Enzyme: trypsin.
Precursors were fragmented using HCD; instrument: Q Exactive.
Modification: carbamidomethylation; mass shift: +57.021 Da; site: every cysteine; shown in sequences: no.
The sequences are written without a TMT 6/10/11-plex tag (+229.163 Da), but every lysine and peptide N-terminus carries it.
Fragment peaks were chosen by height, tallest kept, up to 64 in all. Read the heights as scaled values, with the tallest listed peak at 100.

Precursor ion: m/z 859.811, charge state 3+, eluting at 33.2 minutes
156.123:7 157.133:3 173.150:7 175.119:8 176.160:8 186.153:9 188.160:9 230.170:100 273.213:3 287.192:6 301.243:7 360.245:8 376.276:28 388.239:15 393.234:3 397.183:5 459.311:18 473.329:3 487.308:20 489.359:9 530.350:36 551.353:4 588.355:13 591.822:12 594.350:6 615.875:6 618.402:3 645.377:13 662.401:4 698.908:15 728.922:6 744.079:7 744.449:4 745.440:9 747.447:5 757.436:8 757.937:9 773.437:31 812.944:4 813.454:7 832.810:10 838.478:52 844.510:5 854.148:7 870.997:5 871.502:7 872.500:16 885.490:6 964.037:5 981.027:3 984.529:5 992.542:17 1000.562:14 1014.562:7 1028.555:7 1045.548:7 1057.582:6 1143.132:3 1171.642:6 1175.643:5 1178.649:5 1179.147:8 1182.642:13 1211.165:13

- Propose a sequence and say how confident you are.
  * GTVTGQVQGPEEKVDAM[Oxidation]K (firm, 99%)

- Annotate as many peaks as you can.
  whole tag at 230.17, b1 at 287.19, a2 at 360.25, y1 at 376.28, b2 at 388.24, a3 at 459.31, b3 at 487.31, y3-CH4SO at 530.35, b4 at 588.36, y3 at 594.35, b5 at 645.38, y5-CH4SO at 744.45, a6 at 745.44, b6 at 773.44, prec-CH4SO(3+) at 838.48, a7 at 844.51, b7 at 872.50, b13(2+) at 885.49, b15(2+) at 992.54, b8 at 1000.56, b9 at 1057.58

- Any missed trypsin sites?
  The enzyme failed to cut after K13, giving a count of 1.

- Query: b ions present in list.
  b1, b2, b3, b4, b5, b6, b7, b8, b9, b13 and b15.

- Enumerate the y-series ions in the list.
  y1 and y3.